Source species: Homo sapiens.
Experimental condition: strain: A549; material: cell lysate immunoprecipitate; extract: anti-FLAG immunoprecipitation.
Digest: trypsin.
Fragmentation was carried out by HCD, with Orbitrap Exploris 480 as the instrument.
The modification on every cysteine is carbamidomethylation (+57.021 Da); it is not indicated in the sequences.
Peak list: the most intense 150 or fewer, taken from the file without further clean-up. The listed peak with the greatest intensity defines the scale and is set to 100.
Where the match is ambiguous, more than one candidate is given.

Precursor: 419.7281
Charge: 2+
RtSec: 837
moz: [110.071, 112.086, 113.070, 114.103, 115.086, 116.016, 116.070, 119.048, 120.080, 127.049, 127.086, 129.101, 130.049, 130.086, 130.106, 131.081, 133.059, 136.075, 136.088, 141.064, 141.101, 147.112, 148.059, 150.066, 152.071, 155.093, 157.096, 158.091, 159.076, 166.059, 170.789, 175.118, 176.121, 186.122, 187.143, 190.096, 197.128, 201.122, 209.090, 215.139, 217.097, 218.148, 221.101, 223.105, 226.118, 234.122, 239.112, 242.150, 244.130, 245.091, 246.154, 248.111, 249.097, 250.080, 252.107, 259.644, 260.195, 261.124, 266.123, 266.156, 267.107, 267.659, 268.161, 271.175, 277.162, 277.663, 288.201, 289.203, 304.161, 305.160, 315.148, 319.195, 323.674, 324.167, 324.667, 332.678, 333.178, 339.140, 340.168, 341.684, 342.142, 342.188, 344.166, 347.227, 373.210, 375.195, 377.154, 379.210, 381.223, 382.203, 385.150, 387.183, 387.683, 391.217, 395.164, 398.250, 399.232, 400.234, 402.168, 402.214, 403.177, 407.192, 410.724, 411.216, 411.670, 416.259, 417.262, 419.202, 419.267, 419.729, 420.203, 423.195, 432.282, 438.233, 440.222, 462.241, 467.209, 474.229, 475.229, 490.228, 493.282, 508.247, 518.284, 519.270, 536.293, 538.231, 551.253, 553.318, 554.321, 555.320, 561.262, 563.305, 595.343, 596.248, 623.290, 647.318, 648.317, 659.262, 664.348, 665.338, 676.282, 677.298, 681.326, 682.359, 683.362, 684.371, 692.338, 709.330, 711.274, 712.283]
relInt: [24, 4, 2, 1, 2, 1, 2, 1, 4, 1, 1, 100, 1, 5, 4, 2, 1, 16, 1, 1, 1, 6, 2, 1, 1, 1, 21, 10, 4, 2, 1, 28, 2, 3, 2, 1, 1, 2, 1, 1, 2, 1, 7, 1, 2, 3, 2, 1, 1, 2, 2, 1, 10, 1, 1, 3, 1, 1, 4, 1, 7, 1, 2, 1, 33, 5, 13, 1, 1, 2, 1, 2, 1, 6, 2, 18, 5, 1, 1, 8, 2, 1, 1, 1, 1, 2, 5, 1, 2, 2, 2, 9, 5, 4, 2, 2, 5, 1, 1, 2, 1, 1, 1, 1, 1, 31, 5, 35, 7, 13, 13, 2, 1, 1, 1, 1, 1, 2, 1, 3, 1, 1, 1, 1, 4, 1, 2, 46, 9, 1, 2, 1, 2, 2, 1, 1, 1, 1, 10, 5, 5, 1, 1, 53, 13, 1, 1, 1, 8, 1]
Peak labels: 175.12 y1 +R, 288.20 y2 +L, 416.26 y3 +Q, 553.32 y4 +H, 277.16 y4^2, 682.36 y5 +E, 341.68 y5^2, 391.22 y6^2 +V, 157.10 b2 +GV, 423.20 b4 +EH, 551.25 b5 +Q, 158.09 y1-NH3, 271.18 y2-NH3, 398.25 y3-H2O, 399.23 y3-NH3, 536.29 y4-NH3, 665.34 y5-NH3, 647.32 b6-NH3, 129.10 a2, 410.72 prec-H2O^2, 411.22 prec-NH3^2, 419.73 prec^2, 239.11 int. EH-CO, 242.15 int. QL, 249.10 int. EH-H2O, 266.12 int. HQ, 267.11 int. EH, 377.15 int. EHQ-H2O, 395.16 int. EHQ, 508.25 int. EHQL, 110.07 imm(H), 112.09 imm(R-NH3), 130.11 a2+i, 176.12 y1+i, 277.66 y4^2+i, 289.20 y2+i, 342.19 y5^2+i, 400.23 y3-NH3+i, 417.26 y3+i, 554.32 y4+i, 555.32 y4+2i, 648.32 b6-NH3+i, 683.36 y5+i, 684.37 y5+2i
Proposed sequence: GVEHQLR
Chance of being right: 99%
Elemental formula: C35H59N13O11 | Calculated monoisotopic mass: 837.4457 Da | Mass error: -4.8 ppm | Backbone bonds with an ion: 6 of 6 | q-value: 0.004 | Measured neutral mass: 837.442 Da | Residues whose order the peaks leave open: none